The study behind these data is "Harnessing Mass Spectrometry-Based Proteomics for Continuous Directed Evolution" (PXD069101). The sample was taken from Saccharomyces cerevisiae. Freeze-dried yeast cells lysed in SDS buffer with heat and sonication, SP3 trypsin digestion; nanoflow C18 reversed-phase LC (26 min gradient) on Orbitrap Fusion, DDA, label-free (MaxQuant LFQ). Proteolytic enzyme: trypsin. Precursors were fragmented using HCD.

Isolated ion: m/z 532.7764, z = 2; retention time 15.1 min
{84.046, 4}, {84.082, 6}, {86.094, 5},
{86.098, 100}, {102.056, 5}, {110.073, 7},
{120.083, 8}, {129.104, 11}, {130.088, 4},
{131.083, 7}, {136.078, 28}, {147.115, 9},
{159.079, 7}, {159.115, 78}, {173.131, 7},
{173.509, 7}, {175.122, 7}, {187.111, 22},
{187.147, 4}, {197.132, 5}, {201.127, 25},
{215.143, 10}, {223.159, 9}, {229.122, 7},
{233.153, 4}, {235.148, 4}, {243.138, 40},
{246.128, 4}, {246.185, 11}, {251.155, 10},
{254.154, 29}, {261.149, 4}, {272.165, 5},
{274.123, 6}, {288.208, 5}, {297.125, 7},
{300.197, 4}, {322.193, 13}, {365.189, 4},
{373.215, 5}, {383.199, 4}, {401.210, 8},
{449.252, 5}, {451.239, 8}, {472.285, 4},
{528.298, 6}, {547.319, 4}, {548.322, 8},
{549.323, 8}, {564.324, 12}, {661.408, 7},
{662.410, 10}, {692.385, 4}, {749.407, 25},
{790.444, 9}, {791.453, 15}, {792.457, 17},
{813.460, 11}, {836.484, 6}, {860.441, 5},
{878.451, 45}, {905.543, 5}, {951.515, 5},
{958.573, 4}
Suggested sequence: SVEGQLEFR
Confidence: 99%
Molecular formula: C46H73N13O16
Calculated monoisotopic mass: 1063.5298 Da
Precursor error: +7.9 ppm
Bond coverage: 7 of 8
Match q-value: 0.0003
Termini: one end was not made by the enzyme
Residues whose order the peaks leave open: S1-V2
Matched peaks: 84.046 Imm-E-H2O, 86.098 Imm-L/I, 102.056 Imm-E, 120.083 Imm-F, 159.115 a2, 175.122 y1, 187.111 b2, 201.127 internal VE-CO, 215.143 internal LE-CO, 229.122 internal VE, 243.138 internal LE, 322.193 y2, 451.239 y3, 564.324 y4, 692.385 y5, 749.407 y6, 860.441 y7-H2O, 878.451 y7